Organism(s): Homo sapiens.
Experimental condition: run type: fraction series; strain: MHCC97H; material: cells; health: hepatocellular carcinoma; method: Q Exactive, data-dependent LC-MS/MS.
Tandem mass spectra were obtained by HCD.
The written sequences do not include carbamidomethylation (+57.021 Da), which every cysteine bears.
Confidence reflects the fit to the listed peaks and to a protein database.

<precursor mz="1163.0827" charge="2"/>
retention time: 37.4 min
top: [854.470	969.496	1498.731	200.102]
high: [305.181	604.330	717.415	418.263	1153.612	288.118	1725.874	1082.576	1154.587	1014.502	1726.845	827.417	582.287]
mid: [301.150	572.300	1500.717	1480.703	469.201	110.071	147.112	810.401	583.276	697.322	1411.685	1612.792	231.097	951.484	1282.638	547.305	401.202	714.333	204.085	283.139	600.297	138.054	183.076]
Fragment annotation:
ion	m/z
y1 +K	147.112
y3 +GT	305.181
y4 +I	418.263
y5 +E	547.305
y6 +G	604.330
y7 +L	717.415
y8 +H	854.470
y9 +N(+0.98)	969.496
y10 +L	1082.576
y11 +A	1153.612
y13 +EE	1411.685
y14 +S	1498.731
y16 +NI	1725.874
b2 +AQ	200.102
b3 +T	301.150
b6 +EGI	600.297
b7 +N	714.333
b8 +I	827.417
y9-H2O	951.484
y14-H2O	1480.703
b2-NH3	183.076
b3-H2O	283.139
b5-H2O	469.201
b6-H2O	582.287
b6-NH3	583.276
b7-NH3	697.322
b8-NH3	810.401
a6	572.300
prec-NH3²⁺	1154.587
internal TE	231.097
internal TEG	288.118
internal TEGI	401.202
Imm-H	110.071
Possible sequences:
1. AQTEGINISEEALN(+0.98)HLGEIGTK (99%)
Modified residues: deamidation on N14
Elemental formula: C98H161N27O38
Calculated mass: 2324.1496 Da
Error: +0.5 ppm
Intensity explained: 89%
Taxon: Homo sapiens
Order not fixed by the main ion series: A1-Q2, E4-I6, G20-T21